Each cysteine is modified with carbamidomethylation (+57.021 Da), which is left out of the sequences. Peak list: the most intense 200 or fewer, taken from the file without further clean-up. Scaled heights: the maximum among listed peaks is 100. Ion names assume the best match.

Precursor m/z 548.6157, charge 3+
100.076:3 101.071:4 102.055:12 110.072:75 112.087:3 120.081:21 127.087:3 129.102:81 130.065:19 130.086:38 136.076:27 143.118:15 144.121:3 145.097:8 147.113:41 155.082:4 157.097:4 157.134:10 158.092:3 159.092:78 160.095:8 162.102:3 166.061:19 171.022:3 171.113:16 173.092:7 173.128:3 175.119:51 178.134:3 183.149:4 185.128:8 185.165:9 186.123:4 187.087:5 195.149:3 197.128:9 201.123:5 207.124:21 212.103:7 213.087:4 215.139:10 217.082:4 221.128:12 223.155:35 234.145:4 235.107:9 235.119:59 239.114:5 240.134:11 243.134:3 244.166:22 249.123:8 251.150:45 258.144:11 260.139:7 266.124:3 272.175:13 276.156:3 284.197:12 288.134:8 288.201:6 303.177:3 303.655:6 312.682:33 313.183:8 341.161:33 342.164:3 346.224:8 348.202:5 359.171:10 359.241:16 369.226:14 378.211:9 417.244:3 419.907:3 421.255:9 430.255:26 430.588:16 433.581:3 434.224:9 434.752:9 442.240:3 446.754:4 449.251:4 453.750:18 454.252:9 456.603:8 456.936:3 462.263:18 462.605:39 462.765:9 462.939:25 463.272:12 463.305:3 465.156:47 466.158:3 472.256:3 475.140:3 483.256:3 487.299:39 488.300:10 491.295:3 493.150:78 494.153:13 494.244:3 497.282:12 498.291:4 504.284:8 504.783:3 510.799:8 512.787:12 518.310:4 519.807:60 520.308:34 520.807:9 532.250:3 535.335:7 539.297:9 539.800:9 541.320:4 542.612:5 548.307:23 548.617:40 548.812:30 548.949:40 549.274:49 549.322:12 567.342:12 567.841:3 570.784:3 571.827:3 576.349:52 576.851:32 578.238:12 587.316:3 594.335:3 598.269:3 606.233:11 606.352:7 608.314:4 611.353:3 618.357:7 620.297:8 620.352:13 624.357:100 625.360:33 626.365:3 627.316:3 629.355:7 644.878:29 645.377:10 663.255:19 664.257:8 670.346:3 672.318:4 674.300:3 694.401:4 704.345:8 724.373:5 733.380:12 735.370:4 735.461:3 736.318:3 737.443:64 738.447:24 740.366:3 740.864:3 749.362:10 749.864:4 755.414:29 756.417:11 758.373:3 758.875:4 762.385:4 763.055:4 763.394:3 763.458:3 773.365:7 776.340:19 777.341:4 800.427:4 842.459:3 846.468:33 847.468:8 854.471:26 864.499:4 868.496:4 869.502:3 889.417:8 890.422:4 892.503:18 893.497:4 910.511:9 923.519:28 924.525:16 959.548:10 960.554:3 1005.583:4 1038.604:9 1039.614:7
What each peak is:
y(1) 147.113
y(5) 624.357
y(5)^2 312.682
y(6) 737.443
y(6)^2 369.226
y(7) 923.519
y(7)^2 462.263
y(8)^2 512.787
b(3)^2 173.092
b(12)^2 749.362
y(1)-18 129.102
y(1)-17 130.086
y(5)-18 606.352
y(7)-17^2 453.750
b(11)-17^2 672.318
b(12)-18^2 740.366
p-18^3 542.612
p^3 548.617
immonium Q 101.071
immonium H 110.072
immonium R-17 112.087
immonium W 159.092
immonium W isotope 160.095
y(5)^2 isotope 313.183
y(7)-17^2 isotope 454.252
y(7)^2 isotope 462.765
p^3 isotope 548.949
y(5) isotope 625.360
y(5) 2nd isotope 626.365
y(6) isotope 738.447
b(12)-18^2 isotope 740.864
b(12)^2 isotope 749.864
y(7) isotope 924.525
Best hit: DKTQM(+15.99)TWIRPSHK
How sure: near certain, 98%
Not ruled out: none
Mass error: +0.2 ppm
Backbone bonds with an ion: 6 of 12
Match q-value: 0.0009
Source protein: Immunoglobulin superfamily member 1 (IGSF1, Q8N6C5)
Taxon: Homo sapiens
Residues whose order the peaks leave open: D1-T3, Q4-M5, R9-H12

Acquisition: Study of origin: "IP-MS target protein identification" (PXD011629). Sample conditions: material: SDS-PAGE gel band of immunoprecipitate; treatment: immunoprecipitation with monoclonal antibody; extract: antibody pull-down, in-gel digest. Peptides were produced with trypsin as the protease. Which fragmentation method? HCD.